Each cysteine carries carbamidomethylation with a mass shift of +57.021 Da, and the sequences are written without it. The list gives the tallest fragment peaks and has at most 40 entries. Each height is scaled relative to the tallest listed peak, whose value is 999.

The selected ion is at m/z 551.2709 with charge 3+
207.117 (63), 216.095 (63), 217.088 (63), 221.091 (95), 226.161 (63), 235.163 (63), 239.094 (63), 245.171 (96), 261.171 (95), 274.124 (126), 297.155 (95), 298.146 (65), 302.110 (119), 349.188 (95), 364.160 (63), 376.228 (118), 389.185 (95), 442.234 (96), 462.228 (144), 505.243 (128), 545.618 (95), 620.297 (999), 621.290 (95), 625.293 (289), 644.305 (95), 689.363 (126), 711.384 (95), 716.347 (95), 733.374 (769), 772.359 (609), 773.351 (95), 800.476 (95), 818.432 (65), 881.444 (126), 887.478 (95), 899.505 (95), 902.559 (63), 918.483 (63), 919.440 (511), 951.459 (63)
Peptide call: KGEFYFFIDEQTK (strong)
Formula: C79H110N16O23
Species: Oncorhynchus mykiss
Measured neutral mass: 1650.791 Da
Order not fixed by the main ion series: K1-F4, D9-K13
Marked peaks:
620.30	y5
733.37	y6
772.36	b6
919.44	b7
625.29	b5
462.23	b4
505.24	y8-H2O^2
297.16	b3-H2O
716.35	y6-NH3

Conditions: organism=Oncorhynchus mykiss. Recorded for this sample: material: posterior intestinal mucosa; treatment: mock exposure (sterile tryptic soya broth); time: 3 days post exposure; extract: FASP tryptic digest. The digest was prepared with trypsin. Analysis was carried out on TripleTOF 5600.